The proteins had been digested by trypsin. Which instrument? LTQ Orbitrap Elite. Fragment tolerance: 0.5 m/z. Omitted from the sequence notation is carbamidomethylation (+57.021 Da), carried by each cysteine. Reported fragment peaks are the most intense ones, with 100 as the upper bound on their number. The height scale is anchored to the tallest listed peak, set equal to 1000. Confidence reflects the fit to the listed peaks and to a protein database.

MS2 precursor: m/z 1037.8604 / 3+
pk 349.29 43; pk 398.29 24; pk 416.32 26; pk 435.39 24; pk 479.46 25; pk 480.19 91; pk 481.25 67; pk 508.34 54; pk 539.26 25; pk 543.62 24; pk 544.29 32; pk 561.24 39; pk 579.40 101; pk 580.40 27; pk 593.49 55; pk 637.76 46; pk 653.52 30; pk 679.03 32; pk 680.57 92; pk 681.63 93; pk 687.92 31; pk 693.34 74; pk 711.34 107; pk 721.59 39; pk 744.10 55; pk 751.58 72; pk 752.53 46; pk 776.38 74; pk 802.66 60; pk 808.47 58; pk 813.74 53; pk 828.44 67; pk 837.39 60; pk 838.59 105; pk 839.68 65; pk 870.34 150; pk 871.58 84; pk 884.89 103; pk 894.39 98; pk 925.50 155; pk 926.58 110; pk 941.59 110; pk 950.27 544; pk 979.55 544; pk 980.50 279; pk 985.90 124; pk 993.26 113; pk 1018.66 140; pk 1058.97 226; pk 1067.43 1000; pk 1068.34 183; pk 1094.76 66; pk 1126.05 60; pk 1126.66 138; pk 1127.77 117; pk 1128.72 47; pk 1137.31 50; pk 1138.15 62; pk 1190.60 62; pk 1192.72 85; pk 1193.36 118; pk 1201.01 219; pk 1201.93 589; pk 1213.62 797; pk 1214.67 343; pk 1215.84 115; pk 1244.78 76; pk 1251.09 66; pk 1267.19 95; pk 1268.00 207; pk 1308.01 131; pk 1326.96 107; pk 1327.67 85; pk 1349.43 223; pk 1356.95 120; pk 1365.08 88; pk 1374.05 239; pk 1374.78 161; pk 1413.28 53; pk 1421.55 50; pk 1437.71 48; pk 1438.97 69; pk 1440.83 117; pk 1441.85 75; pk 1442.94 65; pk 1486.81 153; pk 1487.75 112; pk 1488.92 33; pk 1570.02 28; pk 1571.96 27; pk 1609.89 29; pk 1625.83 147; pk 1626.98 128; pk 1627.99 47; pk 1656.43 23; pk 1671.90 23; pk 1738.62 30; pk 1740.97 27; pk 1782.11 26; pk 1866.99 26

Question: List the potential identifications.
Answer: TGQEYK(+4.03)PGNPPAEIGQNISSNSSASILESK(+4.03) (99%)

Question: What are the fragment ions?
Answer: [(349.29, "y3-H2O+"), (398.29, "b4-H2O+"), (416.32, "b4+"), (480.19, "y4+"), (561.24, "b5-H2O+"), (579.40, "b5+"), (580.40, "b5+ 13C"), (593.49, "y5+"), (680.57, "y6+"), (693.34, "b6-H2O+"), (711.34, "b6+"), (744.10, "b14++"), (751.58, "y7+"), (808.47, "b7+"), (813.74, "y16++"), (838.59, "y8+"), (839.68, "y8+ 13C"), (870.34, "y17++"), (925.50, "y9+"), (926.58, "y9+ 13C"), (950.27, "b18++"), (979.55, "b9+"), (980.50, "b9+ 13C"), (1018.66, "y20++"), (1067.43, "y21++"), (1126.66, "y11+"), (1127.77, "y11+ 13C"), (1201.01, "y24++"), (1213.62, "y12+"), (1214.67, "y12+ 13C"), (1244.78, "b12+"), (1267.19, "y25++"), (1326.96, "y13+"), (1413.28, "y27++"), (1437.71, "b28++"), (1440.83, "y14+"), (1441.85, "y14+ 13C"), (1486.81, "b14+"), (1487.75, "b14+ 13C"), (1625.83, "y16+"), (1626.98, "y16+ 13C"), (1671.90, "b16+")]

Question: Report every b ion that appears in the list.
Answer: b4, b5, b6, b7, b9, b12, b14, b16, b18 and b28.

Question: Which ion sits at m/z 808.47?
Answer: The identity of the m/z 808.47 peak is b7+: the first 7 residues (TGQEYKP), charge 1+.